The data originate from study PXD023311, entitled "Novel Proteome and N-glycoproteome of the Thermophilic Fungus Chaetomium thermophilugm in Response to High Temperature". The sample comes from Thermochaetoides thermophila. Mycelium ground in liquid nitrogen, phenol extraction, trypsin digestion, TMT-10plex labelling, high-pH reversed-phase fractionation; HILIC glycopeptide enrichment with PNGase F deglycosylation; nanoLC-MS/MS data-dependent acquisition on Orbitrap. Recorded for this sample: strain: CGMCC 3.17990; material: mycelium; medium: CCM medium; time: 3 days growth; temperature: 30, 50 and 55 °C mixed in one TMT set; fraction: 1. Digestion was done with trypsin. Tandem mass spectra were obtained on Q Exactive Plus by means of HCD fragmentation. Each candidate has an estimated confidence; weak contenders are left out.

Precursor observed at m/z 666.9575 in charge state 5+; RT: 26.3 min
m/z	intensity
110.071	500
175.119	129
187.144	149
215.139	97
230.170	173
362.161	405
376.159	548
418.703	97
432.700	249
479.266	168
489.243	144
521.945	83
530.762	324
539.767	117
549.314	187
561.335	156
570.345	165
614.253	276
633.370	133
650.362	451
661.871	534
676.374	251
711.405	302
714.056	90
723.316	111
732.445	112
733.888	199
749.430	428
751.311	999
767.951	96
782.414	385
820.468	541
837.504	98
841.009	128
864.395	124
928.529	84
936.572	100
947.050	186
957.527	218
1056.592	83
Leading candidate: (ac)-ANDRDHILTLSC(cam)PDK(tmt)PGIVHAVTGVFAR
How sure: very high
Elemental formula: C143[13C]4H237N42[15N]O43S
Matched intensity: 69%
Bonds covered: 15 of 27
Taxon: Chaetomium thermophilum
Observed mass: 3329.751 Da
Order not shown by the fragments: A1-D5, S11-C12, P13-D14, K15-I18, G24-A27
Ions assigned: 175.12 [y1], 549.31 [y5], 650.36 [y6], 749.43 [y7], 820.47 [y8], 957.53 [y9], 479.27 [y9++], 1056.59 [y10], 841.01 [y14++], 947.05 [y16++], 714.06 [y18+++], 614.25 [b5], 751.31 [b6], 376.16 [b6++], 864.40 [b7], 432.70 [b7++], 489.24 [b8++], 539.77 [b9++], 530.76 [b9-H2O++], 723.32 [a6], 187.14 [internal LT-CO], 215.14 [internal LT], 570.35 [internal PDK(tmt)], 837.50 [internal PDK(tmt)PGI], 110.07 [imm H], 230.17 [intact tag]